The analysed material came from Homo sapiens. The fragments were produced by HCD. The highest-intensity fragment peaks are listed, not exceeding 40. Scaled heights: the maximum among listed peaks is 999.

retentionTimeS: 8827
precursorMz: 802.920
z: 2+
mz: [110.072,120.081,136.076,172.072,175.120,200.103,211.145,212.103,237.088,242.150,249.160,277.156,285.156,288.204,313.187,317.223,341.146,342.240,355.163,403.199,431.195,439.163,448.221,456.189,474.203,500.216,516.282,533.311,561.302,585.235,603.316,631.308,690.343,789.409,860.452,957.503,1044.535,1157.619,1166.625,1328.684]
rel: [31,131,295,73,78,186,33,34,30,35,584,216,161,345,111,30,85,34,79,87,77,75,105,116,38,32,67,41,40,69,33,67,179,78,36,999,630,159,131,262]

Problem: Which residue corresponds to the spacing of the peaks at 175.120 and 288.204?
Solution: Between the peaks lies a gap of 113.084, matching leucine or isoleucine (L/I), for which the residue mass is 113.084.

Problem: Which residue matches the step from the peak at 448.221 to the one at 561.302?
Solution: That is a gap of 113.081, so it matches leucine or isoleucine (L/I) (residue mass 113.084).

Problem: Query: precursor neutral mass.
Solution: The expression (m/z − 1.00728) × 2 evaluates to 1603.825 Da.

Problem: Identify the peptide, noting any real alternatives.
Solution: YIGNLSPAVTADDLR - 0.99

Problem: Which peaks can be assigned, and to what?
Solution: 957.503 y9 | 1044.535 y10 | 249.160 a2 | 288.204 y2 | 136.076 immonium Y | 1328.684 y13 | 277.156 b2 | 690.343 y6 | 285.156 IGN internal | 1157.619 y11 | 448.221 b4 | 789.409 y7 | 175.120 y1 | 431.195 b4-17 | 172.072 GN internal | 631.308 b6-17 | 533.311 a5 | 561.302 b5 | 860.452 y8